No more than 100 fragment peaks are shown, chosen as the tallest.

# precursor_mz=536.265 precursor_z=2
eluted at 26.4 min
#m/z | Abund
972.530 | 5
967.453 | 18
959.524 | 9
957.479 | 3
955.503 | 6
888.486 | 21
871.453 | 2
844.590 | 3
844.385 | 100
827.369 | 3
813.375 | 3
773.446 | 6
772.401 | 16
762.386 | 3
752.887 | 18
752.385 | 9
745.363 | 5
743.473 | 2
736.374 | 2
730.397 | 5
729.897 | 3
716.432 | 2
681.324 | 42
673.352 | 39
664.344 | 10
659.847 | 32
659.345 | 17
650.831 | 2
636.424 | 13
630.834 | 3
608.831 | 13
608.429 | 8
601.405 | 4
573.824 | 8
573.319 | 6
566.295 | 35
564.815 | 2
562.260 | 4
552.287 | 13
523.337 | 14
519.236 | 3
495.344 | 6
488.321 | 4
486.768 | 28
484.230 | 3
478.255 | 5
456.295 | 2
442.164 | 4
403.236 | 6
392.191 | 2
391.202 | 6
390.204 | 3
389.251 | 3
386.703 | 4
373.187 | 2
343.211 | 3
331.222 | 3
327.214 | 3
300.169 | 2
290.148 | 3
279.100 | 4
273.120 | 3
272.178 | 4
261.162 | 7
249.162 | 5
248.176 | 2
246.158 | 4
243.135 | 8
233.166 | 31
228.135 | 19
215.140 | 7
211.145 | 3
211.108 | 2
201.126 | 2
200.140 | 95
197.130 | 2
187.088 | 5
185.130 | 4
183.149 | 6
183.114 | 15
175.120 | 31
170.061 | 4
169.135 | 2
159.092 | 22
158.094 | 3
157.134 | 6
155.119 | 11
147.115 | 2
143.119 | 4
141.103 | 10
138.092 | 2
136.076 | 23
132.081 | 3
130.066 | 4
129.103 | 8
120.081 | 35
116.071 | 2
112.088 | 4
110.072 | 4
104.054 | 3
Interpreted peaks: 175.120 -> y1 | 290.148 -> y2 | 403.236 -> y3 | 566.295 -> y4 | 681.324 -> y5 | 844.385 -> y6 | 957.479 -> y7 | 228.135 -> b2 | 391.202 -> b3 | 158.094 -> y1-17 | 273.120 -> y2-17 | 827.369 -> y6-17 | 211.108 -> b2-17 | 373.187 -> b3-18 | 200.140 -> a2 | 442.164 -> int YDY | 112.088 -> imm R-17 | 136.076 -> imm Y
Best hit: NLYDYIDR
Estimated confidence: almost certain
PTMs: none
Elemental formula: C48H70N12O16
Calculated mass: 1070.5033 Da
Bonds covered: 7 of 7
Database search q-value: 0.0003
Probable co-eluting peptide: GIRPVLWGDQLRETELTR [z=4] - 327.214 -> b3 | 389.251 -> y3 | 523.337 -> b5 | 636.424 -> b6

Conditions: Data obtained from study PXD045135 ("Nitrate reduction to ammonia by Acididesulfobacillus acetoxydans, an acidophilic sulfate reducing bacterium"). Source species: Acididesulfobacillus acetoxydans. Sample details: strain: DSM 29876; material: cells; medium: anoxic basal medium with glycerol and yeast extract; time: mid-exponential phase; treatment: nitrate as electron acceptor (20 mM nitrate). The sample was digested using trypsin. Measured on Orbitrap Exploris 480 (HCD).